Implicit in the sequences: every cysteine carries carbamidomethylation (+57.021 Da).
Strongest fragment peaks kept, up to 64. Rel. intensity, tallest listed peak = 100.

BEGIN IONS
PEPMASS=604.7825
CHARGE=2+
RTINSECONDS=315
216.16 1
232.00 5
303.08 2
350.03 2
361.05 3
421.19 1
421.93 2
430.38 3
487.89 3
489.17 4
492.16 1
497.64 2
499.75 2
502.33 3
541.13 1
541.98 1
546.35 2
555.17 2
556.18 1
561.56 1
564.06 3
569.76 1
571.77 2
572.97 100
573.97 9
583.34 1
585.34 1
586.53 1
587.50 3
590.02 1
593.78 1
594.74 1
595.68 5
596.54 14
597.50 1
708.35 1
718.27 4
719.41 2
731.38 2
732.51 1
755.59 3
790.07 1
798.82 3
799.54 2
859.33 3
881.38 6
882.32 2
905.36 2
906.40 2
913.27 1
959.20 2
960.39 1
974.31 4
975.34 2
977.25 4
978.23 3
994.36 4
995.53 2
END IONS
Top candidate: SM[Oxidation]DQEIKEGR
Assignment confidence: 0.99
Modifications: oxidation on M2 | Mass error: +0.1 ppm | Matched intensity: 20% | Backbone bonds with an ion: 6 of 9 | Stretches of unproven order: S1-M2, E5-I6, G9-R10
Matched peaks: y2 at 232.00, y3 at 361.05, y4 at 489.17, parent-H2O++ at 595.68, parent-NH3++ at 596.54, y6 at 731.38, y6 M+1 at 732.51, y7 at 859.33, y8 at 974.31, y8 M+1 at 975.34, b8 at 977.25, b8 M+1 at 978.23

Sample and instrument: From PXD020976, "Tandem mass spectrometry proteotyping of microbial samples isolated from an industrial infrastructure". Microbial isolates from water of two industrial radionuclide storage pools were cultured and identified by tandem mass spectrometry proteotyping (phylopeptidomics). Each isolate proteome was analysed to determine its taxonomy, with no experimental comparison between conditions. For digestion, trypsin was used. Source instrument: LTQ Orbitrap. The fragment scans are low resolution (about ±0.5 m/z).